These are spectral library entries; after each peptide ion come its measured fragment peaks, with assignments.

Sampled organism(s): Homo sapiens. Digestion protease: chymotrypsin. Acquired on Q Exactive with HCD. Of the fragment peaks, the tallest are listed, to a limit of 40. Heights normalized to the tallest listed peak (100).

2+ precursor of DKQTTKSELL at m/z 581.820
<peaks>
129.102  100
187.108  61
226.119  35 "b2-18"
244.129  24 "b2"
549.316  23
791.451  20 "y7"
502.275  16
573.310  15 "parent-17^2+"
919.506  14 "y8"
902.487  14 "y8-17"
245.186  14 "y2"
372.187  14 "b3"
132.102  13 "y1"
274.140  11
209.090  11
572.815  11 "parent-18^2+"
136.076  10
217.082  10 "int SE"
918.444  10 "b8"
185.092  10
565.281  10
690.403  9 "y6"
854.448  9
516.272  9 "b9^2+"
524.307  8 "y9^2+"
1031.532  8 "b9"
418.203  7
660.356  7
201.123  7
120.081  7
459.730  7 "b8^2+"
757.868  7
771.398  7 "b7-18"
395.203  7 "b7^2+"
182.081  7
354.178  7 "b3-18"
755.379  7
276.101  7
788.424  6
589.357  6 "y5"
</peaks>
ID confidence: 99%

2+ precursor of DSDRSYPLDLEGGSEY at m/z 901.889
<peaks>
1049.452  100 "b9"
724.289  96 "b6"
1291.580  82 "b11"
1162.537  52 "b10"
293.113  46 "y2-18"
934.425  39 "b8"
313.114  36
1079.489  28 "y10"
217.082  27 "int SE"
696.292  25 "a6"
120.081  25
1405.625  24 "b13"
331.124  24 "int EGGS"
1348.601  22 "b12"
199.071  21 "int SE-18"
182.081  21 "y1"
326.171  15 "int PLD"
136.076  15 "imm. Y"
525.230  14 "b9^2+"
1492.654  14 "b14"
1319.669  14
568.298  13 "int PLDLE"
906.429  13 "a8"
581.773  12 "b10^2+"
635.401  12
1474.652  12 "b14-18"
129.102  12
561.224  12 "b5"
1263.589  11 "a11"
512.197  10 "y5"
442.157  10
641.240  10 "y6"
476.178  10
169.097  10
202.082  9 "int GGS"
189.086  9 "int SE-28"
247.108  9
1621.702  8 "b15"
295.104  8
311.124  8 "y2"
</peaks>
ID confidence: 99%

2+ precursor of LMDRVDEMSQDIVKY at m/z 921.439
<peaks>
129.102  100
1320.555  72 "b11"
1532.708  62 "b13"
310.176  57 "y2"
660.781  42 "b11^2+"
1433.640  39 "b12"
228.170  26 "int VK"
990.437  18 "b8"
1504.715  16 "a13"
730.355  15 "b6"
409.245  12 "y3"
859.394  11 "b7"
331.125  9 "int SQD"
1077.465  9 "b9"
293.149  7 "y2-17"
1205.530  7 "b10"
522.328  7 "y4"
912.439  6 "parent-18^2+"
652.272  6 "b11-17^2+"
839.912  5
703.325  5
244.093  5 "int QD"
1112.532  4 "y9"
651.776  4 "b11-18^2+"
717.322  4 "b12^2+"
462.165  4 "int MSQD"
1078.455  4
217.137  3 "a2"
516.263  3 "b4"
615.331  3 "b5"
201.123  3
594.262  3 "b10-18^2+"
742.367  3 "y12^2+ M+1"
1059.456  3 "b9-18"
741.864  3 "y12^2+"
229.154  3
182.082  3 "y1"
603.268  3 "b10^2+"
1076.436  3
852.449  2 "y7"
</peaks>
ID confidence: 99%